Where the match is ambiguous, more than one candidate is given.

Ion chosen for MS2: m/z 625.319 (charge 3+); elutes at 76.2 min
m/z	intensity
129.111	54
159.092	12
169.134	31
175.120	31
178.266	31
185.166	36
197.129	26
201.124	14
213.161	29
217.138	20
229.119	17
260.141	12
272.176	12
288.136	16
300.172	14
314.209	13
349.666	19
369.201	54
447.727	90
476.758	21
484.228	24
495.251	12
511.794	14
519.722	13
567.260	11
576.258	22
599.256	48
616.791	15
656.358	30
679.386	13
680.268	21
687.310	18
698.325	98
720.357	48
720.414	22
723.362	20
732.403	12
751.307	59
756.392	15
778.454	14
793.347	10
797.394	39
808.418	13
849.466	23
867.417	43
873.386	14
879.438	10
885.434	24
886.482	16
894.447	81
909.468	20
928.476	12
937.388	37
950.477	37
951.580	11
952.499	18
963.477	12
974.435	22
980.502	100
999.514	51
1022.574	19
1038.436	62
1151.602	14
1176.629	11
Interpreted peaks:
y1 175.120
a2 217.138
y6 2+ 349.666
y3 369.201
y8 2+ 447.727
y4 484.228
y5 599.256
y6 698.325
b6 723.362
y7 797.394
b8 867.417
y8 894.447
b9-NH3 963.477
b9 980.502
b11 1176.629
Call: MLQNHVSGLPVVDDHGR
Estimated probability: 99%
Modified residues: none
Calculated mass: 1872.9265 Da
Bonds covered: 9 of 16
Organism: Rhizobium etli
Measured neutral mass: 1872.935 Da
Cleavage: one end was not made by the enzyme

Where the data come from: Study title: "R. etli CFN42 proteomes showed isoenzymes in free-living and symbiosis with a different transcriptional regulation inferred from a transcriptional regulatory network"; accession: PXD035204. Taxonomy: Rhizobium etli CFN 42. Conditions of this sample: strain: CFN42; material: bacteroids from root nodules; setting: symbiosis with Phaseolus vulgaris; time: 18 days post-inoculation. Proteolytic enzyme: trypsin. Spectra were recorded on LTQ using HCD fragmentation.